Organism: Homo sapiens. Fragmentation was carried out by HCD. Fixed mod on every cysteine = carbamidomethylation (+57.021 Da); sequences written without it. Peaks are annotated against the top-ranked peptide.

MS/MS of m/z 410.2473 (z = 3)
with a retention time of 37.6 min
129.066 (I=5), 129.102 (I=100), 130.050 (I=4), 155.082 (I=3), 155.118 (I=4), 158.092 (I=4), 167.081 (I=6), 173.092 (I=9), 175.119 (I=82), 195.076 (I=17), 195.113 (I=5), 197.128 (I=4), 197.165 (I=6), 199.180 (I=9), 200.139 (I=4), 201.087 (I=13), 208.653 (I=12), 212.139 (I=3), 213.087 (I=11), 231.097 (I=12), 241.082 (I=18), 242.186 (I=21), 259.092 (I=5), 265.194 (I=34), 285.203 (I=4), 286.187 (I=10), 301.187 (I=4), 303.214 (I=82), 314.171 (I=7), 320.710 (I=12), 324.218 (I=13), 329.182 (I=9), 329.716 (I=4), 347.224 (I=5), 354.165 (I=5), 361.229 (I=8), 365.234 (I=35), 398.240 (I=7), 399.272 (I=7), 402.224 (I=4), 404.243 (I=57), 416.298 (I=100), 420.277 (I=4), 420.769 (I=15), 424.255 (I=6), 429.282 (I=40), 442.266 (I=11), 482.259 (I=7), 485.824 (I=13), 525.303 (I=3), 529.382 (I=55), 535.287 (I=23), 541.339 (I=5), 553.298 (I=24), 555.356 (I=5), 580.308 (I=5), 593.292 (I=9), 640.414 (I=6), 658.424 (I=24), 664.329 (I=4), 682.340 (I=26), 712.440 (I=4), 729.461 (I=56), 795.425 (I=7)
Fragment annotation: y1 at 175.119, y2 at 303.214, y3 at 416.298, y3^2 at 208.653, y4 at 529.382, y4^2 at 265.194, y5 at 658.424, y5^2 at 329.716, y6 at 729.461, y6^2 at 365.234, y7^2 at 429.282, y8^2 at 485.824, y8^3 at 324.218, b2 at 259.092, y1-NH3 at 158.092, y2-H2O at 285.203, y2-NH3 at 286.187, y3-NH3 at 399.272, y3-NH3^2 at 200.139, y5-H2O at 640.414, y5-H2O^2 at 320.710, y6-NH3 at 712.440, y7-H2O^2 at 420.277, y7-NH3^2 at 420.769, y9-H2O^2 at 541.339, b2-H2O at 241.082, b3-H2O at 354.165, b4-H2O at 482.259, b5-H2O at 553.298, b6-H2O at 682.340, b7-H2O at 795.425, a2 at 231.097, p-H2O^3 at 404.243, internal-AE-CO at 173.092, internal-AE at 201.087, internal-LK at 242.186, internal-AEL at 314.171, internal-KAE at 329.182, internal-ELKA at 442.266
Candidate sequences:
1) EELKAELLKR (confidence 99%)
Modified residues: none; Molecular formula: C54H97N15O17; Error: +1.1 ppm; Intensity explained: 77%; Protein match: STAM-binding protein (STAMBP, O95630); Observed mass: 1227.720 Da; Stretches of unproven order: none